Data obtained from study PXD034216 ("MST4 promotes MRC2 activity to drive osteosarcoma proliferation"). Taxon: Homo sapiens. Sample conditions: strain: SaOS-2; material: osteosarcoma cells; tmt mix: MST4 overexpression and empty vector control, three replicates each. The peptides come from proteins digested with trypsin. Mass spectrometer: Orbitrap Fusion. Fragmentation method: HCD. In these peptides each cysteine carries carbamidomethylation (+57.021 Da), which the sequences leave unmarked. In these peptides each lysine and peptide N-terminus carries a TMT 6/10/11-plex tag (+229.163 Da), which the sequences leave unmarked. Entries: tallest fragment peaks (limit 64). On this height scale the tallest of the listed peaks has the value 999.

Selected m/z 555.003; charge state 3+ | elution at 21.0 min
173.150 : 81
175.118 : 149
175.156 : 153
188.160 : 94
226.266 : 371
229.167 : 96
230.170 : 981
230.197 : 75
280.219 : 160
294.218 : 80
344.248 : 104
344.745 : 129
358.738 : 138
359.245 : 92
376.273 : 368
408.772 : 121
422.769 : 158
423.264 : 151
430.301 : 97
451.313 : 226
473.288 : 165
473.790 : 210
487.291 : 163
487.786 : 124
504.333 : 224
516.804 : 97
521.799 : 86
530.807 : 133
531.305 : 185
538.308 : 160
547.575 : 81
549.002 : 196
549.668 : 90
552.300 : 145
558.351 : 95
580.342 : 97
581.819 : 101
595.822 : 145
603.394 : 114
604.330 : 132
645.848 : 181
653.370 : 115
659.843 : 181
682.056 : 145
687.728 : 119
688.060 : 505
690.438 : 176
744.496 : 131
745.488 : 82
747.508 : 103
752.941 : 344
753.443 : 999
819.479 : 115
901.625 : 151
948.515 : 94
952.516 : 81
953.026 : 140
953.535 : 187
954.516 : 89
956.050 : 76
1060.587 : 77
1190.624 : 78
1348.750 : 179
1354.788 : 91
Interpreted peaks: 376.273 [y1], 504.333 [y2], 603.394 [y3], 690.438 [y4], 819.479 [y5], 948.515 [y6], 294.218 [b1(2+)], 422.769 [b3(2+)], 487.291 [b4(2+)], 1060.587 [b5], 530.807 [b5(2+)], 580.342 [b6(2+)], 359.245 [y1-17], 521.799 [b5-18(2+)], 549.002 [prec-18(3+)], 230.170 [cleaved tag]
Interpretation: KQEESVQK
Confidence: secure
PTMs: only the fixed ones
Monoisotopic mass: 1661.9921 Da
Intensity explained: 29%
Backbone bonds with an ion: 7 of 7
Measured neutral mass: 1661.987 Da
Stretches of unproven order: none